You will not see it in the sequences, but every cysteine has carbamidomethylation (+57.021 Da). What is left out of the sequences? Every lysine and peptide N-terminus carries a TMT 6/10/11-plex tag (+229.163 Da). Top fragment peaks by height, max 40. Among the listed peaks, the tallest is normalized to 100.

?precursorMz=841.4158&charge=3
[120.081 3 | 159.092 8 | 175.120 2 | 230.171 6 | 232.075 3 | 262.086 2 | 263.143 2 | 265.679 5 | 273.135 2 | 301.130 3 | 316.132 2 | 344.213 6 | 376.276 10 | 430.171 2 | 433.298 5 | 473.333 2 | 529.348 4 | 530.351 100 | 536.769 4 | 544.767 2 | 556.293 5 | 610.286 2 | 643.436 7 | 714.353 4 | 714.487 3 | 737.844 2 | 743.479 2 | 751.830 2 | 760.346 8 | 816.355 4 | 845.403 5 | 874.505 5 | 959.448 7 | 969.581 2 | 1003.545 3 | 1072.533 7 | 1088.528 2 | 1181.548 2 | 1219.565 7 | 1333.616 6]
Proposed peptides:
1. NPDGTMNLM(ox)NWECAIPGK 99%
Modified residues: oxidation on M9 | Formula: C102[13C]8H174N26[15N]2O33S3 | Mass error: +3.4 ppm | Bonds covered: 13 of 17 | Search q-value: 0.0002 | Protein match: SUMO-conjugating enzyme UBC9 (Ube2i, P63281) | Location: 31-48 | Protein's organism: Rattus norvegicus | Order not fixed by the main ion series: P2-D3, G4-M6, C13-A14
Fragment annotation:
[120.081 3 [none] | 159.092 8 [W immonium] | 175.120 2 [none] | 230.171 6 [whole tag] | 232.075 3 [CA internal] | 262.086 2 [M(ox)N internal] | 263.143 2 [none] | 265.679 5 [y3^2] | 273.135 2 [NW-CO internal] | 301.130 3 [NW internal] | 316.132 2 [WE internal] | 344.213 6 [b1] | 376.276 10 [y1] | 430.171 2 [NWE internal] | 433.298 5 [y2] | 473.333 2 [none] | 529.348 4 [none] | 530.351 100 [y3] | 536.769 4 [none] | 544.767 2 [none] | 556.293 5 [b3] | 610.286 2 [none] | 643.436 7 [y4] | 714.353 4 [none] | 714.487 3 [none] | 737.844 2 [none] | 743.479 2 [none] | 751.830 2 [none] | 760.346 8 [none] | 816.355 4 [none] | 845.403 5 [b6] | 874.505 5 [y6] | 959.448 7 [b7] | 969.581 2 [none] | 1003.545 3 [y7] | 1072.533 7 [b8] | 1088.528 2 [none] | 1181.548 2 [none] | 1219.565 7 [b9] | 1333.616 6 [b10]]

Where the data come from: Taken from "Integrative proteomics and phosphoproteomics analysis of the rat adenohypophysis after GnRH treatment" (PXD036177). The sample was taken from Rattus norvegicus. Conditions of this sample: material: adenohypophysis; multiplexed conditions: negative control and GnRH (gonadorelin) treated. Digestion protease: trypsin. Instrument used: Q Exactive HF. Fragmentation used: HCD.